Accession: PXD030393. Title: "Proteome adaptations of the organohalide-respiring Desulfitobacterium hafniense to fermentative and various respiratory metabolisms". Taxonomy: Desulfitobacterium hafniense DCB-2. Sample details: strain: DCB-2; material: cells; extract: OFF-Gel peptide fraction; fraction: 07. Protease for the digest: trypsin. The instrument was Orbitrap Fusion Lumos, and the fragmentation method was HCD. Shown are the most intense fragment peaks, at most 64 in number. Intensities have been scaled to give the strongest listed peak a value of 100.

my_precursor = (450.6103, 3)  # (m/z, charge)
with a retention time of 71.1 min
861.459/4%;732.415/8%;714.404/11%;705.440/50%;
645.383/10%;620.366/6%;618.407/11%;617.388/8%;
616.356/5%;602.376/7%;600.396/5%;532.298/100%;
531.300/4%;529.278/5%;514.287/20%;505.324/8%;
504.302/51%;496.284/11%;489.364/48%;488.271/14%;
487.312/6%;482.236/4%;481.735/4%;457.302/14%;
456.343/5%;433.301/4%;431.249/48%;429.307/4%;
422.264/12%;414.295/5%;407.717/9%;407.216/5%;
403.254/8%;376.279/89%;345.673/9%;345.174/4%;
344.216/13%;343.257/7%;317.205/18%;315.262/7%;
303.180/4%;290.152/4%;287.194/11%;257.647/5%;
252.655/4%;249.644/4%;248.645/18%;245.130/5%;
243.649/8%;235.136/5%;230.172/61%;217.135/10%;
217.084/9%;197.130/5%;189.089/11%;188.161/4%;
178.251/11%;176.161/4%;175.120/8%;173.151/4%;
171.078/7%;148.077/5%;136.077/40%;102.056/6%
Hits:
1. (tmt)-SNTISELK(tmt) (0.99)
Modifications: a TMT 6/10/11-plex tag on the N-terminus and a TMT 6/10/11-plex tag on K8
Matched intensity: 65%
Source protein: FAD linked oxidase domain protein (Dhaf_4383, B8FVI6)
Protein positions: 2-9
Order not shown by the fragments: none
Ion assignments:
102.056,Imm-E
189.089,int(SE-CO)
217.084,int(SE)
230.172,whole tag
317.205,b1
344.216,y4-H2O^2+
376.279,y1
403.254,a2
431.249,b2
489.364,y2
504.302,a3
514.287,b3-H2O
532.298,b3
600.396,y3-H2O
617.388,a4
618.407,y3
645.383,b4
705.440,y4
714.404,b5-H2O
732.415,b5
861.459,b6